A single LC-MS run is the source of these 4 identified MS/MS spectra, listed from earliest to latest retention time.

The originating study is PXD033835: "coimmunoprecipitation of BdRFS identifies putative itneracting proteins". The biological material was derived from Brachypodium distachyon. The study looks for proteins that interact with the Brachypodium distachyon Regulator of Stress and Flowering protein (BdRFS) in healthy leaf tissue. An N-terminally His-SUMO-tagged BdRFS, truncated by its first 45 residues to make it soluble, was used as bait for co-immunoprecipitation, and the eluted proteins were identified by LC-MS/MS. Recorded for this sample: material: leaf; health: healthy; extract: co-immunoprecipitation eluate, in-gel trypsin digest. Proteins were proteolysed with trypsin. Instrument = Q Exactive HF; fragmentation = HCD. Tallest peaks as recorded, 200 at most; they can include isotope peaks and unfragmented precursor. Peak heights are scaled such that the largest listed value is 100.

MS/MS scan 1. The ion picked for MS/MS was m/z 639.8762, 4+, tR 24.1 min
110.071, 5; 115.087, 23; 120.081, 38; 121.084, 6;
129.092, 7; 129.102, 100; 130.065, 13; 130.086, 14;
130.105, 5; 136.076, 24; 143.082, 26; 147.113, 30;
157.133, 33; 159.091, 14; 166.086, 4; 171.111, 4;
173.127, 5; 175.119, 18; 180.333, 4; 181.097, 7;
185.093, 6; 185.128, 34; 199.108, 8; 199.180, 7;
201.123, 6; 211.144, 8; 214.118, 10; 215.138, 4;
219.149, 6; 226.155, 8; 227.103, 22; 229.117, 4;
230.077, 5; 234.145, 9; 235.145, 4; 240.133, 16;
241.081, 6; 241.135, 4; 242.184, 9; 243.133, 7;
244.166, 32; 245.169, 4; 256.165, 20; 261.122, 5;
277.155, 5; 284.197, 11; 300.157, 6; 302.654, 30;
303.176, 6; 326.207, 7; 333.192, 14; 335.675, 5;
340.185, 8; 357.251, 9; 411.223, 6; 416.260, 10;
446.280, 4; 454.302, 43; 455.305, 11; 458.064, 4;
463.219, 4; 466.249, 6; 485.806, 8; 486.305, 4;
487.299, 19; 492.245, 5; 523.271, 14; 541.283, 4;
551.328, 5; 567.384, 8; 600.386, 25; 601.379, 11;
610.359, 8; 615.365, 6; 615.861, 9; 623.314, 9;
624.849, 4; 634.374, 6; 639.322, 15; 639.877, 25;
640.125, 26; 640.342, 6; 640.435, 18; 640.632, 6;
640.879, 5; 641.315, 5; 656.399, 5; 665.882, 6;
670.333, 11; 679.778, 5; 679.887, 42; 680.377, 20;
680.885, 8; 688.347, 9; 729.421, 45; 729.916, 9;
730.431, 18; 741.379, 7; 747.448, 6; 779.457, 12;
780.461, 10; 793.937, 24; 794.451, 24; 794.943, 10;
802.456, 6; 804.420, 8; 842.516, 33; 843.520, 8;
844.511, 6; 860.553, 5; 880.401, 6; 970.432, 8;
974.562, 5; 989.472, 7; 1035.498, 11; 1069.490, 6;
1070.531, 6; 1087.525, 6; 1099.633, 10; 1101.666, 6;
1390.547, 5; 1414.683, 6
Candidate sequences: {"VRRPAHLLSAQEVEKLELALQR": 0.99}
Chemical formula: C112H194N36O32
Calculated monoisotopic mass: 2555.4660 Da
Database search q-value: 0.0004
Source protein: Tyrosinase copper-binding domain-containing protein (LOC100822036, I1I0Y3)
Precursor neutral mass: 2555.476 Da
Peaks accounted for:
y1: 175.119
y2: 303.176
y3: 416.260
y4: 487.299
y5: 600.386
y6: 729.421
y7: 842.516
y8²⁺: 485.806
y9: 1099.633
b10: 1101.666
b10²⁺: 551.328
b11²⁺: 615.365
b12²⁺: 679.887
b14²⁺: 793.937
b2-NH3²⁺: 120.081
precursor⁴⁺: 639.877
immonium H: 110.071
y8²⁺ 13C: 486.305
precursor⁴⁺ 13C: 640.125
y6 13C: 730.431
y7 13C: 843.520

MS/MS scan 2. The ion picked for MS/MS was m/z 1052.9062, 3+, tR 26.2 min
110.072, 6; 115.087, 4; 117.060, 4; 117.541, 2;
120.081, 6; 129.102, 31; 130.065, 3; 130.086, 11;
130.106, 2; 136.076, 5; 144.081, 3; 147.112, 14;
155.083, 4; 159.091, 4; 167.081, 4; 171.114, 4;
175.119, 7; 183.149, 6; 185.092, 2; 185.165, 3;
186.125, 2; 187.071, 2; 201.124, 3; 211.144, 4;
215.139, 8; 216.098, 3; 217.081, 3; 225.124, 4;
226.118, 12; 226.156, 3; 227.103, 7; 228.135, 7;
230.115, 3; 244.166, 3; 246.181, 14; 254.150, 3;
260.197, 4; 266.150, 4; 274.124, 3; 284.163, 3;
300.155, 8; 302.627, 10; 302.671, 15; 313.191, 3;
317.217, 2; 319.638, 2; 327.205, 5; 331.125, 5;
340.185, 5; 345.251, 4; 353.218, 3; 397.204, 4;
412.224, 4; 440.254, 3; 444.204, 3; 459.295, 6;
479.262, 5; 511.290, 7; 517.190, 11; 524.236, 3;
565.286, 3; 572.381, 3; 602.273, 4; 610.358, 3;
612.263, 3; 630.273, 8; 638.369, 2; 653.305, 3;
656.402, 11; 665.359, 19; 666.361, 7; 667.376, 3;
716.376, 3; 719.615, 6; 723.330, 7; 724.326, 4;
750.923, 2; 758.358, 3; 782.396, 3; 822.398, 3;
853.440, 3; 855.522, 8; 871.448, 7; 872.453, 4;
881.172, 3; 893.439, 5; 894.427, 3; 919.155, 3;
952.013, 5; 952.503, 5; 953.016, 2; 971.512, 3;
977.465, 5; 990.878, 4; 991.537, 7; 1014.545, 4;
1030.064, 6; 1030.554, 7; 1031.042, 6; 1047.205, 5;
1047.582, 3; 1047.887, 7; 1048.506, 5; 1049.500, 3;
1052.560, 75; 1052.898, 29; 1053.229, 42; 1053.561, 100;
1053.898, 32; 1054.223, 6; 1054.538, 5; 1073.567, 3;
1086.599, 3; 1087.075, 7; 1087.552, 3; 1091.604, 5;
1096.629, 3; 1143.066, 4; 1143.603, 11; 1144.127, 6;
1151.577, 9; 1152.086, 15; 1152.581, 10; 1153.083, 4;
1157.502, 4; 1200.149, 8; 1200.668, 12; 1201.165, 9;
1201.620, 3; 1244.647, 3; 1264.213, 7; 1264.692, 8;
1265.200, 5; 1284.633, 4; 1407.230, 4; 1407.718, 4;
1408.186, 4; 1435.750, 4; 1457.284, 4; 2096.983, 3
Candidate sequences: {"ADTNDLKLNLGVGAYRTEELQPSVLNVVK": 0.90}
Chemical formula: C138H230N38O46
Calculated monoisotopic mass: 3155.6826 Da
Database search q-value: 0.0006
Source protein: aspartate transaminase (LOC100831644, I1IDH8)
Precursor neutral mass: 3155.697 Da
Peaks accounted for:
y1: 147.112
y2: 246.181
y3: 345.251
y4: 459.295
y5: 572.381
y8: 855.522
y17²⁺: 952.013
y19²⁺: 1030.064
y20²⁺: 1086.599
y21²⁺: 1143.603
y22²⁺: 1200.149
y23²⁺: 1264.213
y27³⁺: 990.878
b2: 187.071
b5: 517.190
b6: 630.273
b7: 758.358
b8: 871.448
b20²⁺: 1087.552
b21²⁺: 1151.577
y1-H2O: 129.102
y1-NH3: 130.086
b6-H2O: 612.263
b8-H2O: 853.440
b21-NH3²⁺: 1143.066
b24-NH3²⁺: 1284.633
a6: 602.273
precursor-NH3³⁺: 1047.205
precursor³⁺: 1052.898
internal VGA: 228.135
internal VLN: 327.205
internal DTN: 331.125
internal PSVLN: 511.290
internal PSVLNV: 610.358
immonium Y: 136.076
y1-H2O 13C: 130.106
b8 13C: 872.453
precursor³⁺ 13C: 1053.229
precursor³⁺ 13C2: 1053.561
precursor³⁺ 13C3: 1053.898
b21²⁺ 13C: 1152.086
b21²⁺ 13C2: 1152.581
b21²⁺ 13C3: 1153.083

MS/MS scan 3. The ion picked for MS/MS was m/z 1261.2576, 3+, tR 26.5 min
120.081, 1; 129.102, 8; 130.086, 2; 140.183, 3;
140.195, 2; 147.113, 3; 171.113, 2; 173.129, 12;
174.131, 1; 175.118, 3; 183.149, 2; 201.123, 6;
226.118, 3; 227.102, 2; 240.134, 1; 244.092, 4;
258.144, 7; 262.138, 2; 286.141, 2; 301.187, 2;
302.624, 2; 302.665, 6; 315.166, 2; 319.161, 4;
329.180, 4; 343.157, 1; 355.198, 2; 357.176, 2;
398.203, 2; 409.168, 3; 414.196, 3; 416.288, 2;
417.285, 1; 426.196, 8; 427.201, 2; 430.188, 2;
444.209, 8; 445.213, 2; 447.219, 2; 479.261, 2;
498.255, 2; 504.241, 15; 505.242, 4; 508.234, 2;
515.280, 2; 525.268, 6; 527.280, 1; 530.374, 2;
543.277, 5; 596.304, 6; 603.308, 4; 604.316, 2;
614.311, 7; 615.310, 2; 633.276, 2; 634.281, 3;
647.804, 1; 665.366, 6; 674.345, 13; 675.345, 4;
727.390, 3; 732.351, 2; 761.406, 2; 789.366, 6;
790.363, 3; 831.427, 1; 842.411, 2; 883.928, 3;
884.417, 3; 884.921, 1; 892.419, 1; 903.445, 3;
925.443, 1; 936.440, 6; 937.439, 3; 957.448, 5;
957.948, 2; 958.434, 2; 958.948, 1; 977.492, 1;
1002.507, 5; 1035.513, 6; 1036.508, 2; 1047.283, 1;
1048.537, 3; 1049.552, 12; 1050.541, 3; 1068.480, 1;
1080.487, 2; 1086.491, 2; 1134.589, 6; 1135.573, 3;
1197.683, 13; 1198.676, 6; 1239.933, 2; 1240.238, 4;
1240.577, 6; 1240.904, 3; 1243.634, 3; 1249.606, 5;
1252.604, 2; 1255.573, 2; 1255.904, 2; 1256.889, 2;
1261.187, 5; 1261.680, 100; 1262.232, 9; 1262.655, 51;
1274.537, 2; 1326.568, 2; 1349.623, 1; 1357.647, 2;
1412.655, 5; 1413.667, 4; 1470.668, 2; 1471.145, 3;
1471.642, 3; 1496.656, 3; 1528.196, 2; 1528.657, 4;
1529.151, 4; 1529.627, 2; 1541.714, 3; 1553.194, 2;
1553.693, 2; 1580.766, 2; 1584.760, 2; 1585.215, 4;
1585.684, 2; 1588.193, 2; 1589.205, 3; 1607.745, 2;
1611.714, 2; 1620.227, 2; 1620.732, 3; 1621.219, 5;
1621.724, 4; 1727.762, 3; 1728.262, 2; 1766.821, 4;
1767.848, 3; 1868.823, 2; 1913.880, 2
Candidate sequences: {"SLGADVAIDYTKENFEDM[Oxidation]PEKYDVVFDAVGQGDK": 0.99}
Chemical formula: C166H249N39O60S
Calculated monoisotopic mass: 3780.7353 Da
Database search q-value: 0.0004
Source protein: Enoyl reductase (ER) domain-containing protein (LOC100825430, I1I6Q9)
Precursor neutral mass: 3780.751 Da
Peaks accounted for:
y1: 147.113
y2: 262.138
y3: 319.161
y4: 447.219
y5: 504.241
y6: 603.308
y7: 674.345
y8: 789.366
y9: 936.440
y10: 1035.513
y11: 1134.589
y12: 1249.606
y13: 1412.655
y16: 1766.821
y16²⁺: 883.928
y17: 1913.880
y17²⁺: 957.448
y22²⁺: 1274.537
y25²⁺: 1470.668
y26²⁺: 1528.196
y28²⁺: 1620.227
b2: 201.123
b3: 258.144
b4: 329.180
b5: 444.209
b6: 543.277
b7: 614.311
b8: 727.390
b9: 842.411
b17: 1868.823
y1-H2O: 129.102
y1-NH3: 130.086
y4-NH3: 430.188
y28-NH3²⁺: 1611.714
b3-H2O: 240.134
b5-H2O: 426.196
b6-H2O: 525.268
b7-H2O: 596.304
b15-NH3: 1607.745
a2: 173.129
a4: 301.187
a6: 515.280
precursor-NH3³⁺: 1255.573
internal LG: 171.113
internal PE: 227.102
internal EN: 244.092
internal ADV: 286.141
internal GADV: 343.157
internal PEK: 355.198
internal LGAD: 357.176
internal PEKYDV: 732.351
immonium F: 120.081
a2 13C: 174.131
b5-H2O 13C: 427.201
b5 13C: 445.213
y5 13C: 505.242
y6 13C: 604.316
b7 13C: 615.310
y7 13C: 675.345
y8 13C: 790.363
y9 13C: 937.439
y17²⁺ 13C: 957.948
y10 13C: 1036.508
precursor-NH3³⁺ 13C: 1255.904
y13 13C: 1413.667
y28²⁺ 13C: 1620.732

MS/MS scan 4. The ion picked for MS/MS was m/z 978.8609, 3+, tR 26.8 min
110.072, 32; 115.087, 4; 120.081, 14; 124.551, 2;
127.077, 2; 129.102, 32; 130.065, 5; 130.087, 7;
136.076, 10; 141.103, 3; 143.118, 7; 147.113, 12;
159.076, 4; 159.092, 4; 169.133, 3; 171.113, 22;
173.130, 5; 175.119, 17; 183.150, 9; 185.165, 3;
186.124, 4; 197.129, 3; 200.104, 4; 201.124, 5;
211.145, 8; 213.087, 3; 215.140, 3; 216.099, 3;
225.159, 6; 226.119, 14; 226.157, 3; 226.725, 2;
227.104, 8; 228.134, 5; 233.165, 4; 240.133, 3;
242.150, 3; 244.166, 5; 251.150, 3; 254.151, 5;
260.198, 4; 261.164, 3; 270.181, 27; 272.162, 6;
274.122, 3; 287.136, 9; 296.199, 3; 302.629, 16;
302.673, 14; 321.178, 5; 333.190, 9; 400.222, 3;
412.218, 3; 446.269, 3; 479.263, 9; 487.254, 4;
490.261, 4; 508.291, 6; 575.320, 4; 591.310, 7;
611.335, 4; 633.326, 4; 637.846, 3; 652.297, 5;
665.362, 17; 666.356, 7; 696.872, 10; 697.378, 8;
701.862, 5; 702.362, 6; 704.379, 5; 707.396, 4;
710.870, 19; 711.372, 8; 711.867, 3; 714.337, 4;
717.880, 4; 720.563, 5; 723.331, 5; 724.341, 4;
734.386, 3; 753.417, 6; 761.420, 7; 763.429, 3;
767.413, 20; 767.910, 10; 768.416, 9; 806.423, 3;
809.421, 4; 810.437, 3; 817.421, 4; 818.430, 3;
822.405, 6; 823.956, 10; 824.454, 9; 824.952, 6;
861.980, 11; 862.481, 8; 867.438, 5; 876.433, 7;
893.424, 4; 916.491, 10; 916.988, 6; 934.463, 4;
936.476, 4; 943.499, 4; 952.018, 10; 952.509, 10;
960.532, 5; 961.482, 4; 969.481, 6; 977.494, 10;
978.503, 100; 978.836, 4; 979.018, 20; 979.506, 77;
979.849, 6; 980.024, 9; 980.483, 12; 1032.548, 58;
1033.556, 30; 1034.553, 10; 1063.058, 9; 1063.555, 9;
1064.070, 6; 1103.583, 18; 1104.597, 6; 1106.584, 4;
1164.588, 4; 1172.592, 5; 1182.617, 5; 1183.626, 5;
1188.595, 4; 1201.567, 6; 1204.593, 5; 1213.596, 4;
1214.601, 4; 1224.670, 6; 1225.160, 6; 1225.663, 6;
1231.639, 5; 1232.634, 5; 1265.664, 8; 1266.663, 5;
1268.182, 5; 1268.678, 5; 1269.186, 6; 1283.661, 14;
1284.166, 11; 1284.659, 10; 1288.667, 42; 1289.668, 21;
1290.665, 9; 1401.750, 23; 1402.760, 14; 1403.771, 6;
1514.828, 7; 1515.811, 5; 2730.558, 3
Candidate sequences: {"VAVVGGSHGGFLTTHLIGQAPETFVAAAAR": 0.90}
Chemical formula: C132H208N38O38
Calculated monoisotopic mass: 2933.5512 Da
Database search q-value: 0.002
Source protein: acylaminoacyl-peptidase (LOC100824207, A0A0Q3LWL4)
Precursor neutral mass: 2933.561 Da
Peaks accounted for:
y1: 175.119
y10: 1032.548
y11: 1103.583
y12: 1231.639
y13: 1288.667
y14: 1401.750
y15: 1514.828
b2: 171.113
b3: 270.181
b15²⁺: 710.870
b16²⁺: 767.413
b17²⁺: 823.956
b19²⁺: 916.491
b20²⁺: 952.018
b14-H2O: 1265.664
b15-H2O²⁺: 701.862
b16-H2O: 1515.811
b20-NH3²⁺: 943.499
b23-H2O²⁺: 1106.584
a2: 143.118
internal LT-H2O: 197.129
internal QA: 200.104
internal LT: 215.140
internal PE: 227.104
internal VAA: 242.150
internal HL: 251.150
immonium H: 110.072
immonium F: 120.081
b15-H2O²⁺ 13C: 702.362
b15²⁺ 13C: 711.372
b15²⁺ 13C2: 711.867
b16²⁺ 13C: 767.910
b16²⁺ 13C2: 768.416
b17²⁺ 13C: 824.454
b17²⁺ 13C2: 824.952
b19²⁺ 13C: 916.988
y10 13C: 1033.556
y10 13C2: 1034.553
y12 13C: 1232.634
b14-H2O 13C: 1266.663
y13 13C: 1289.668
y13 13C2: 1290.665
y14 13C: 1402.760
y14 13C2: 1403.771